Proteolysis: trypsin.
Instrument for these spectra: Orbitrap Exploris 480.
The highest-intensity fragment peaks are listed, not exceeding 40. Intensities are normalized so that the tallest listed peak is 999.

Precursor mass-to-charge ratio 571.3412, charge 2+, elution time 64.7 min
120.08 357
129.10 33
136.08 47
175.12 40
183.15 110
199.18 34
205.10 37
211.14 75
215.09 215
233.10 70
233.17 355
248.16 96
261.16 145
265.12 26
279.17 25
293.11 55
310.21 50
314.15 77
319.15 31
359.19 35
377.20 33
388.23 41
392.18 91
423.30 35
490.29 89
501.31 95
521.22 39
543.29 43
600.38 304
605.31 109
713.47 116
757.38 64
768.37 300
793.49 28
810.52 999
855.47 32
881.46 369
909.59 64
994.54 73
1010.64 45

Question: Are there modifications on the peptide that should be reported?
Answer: No, none.

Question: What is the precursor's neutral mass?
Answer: Subtract 1.00728 from the m/z and multiply the result by 2: 1140.668 Da.

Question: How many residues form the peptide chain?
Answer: Length: 10 residues.

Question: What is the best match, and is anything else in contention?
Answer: MTVPIVLVNR (prob. 99%)

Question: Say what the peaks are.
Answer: y1 175.12, internal PI-CO 183.15, a2 205.10, internal PI 211.14, b2-H2O 215.09, b2 233.10, internal VPI 310.21, b3-H2O 314.15, y3 388.23, internal PIVL 423.30, y4 501.31, y5 600.38, y6 713.47, y7-NH3 793.49, y7 810.52, y8 909.59, y9 1010.64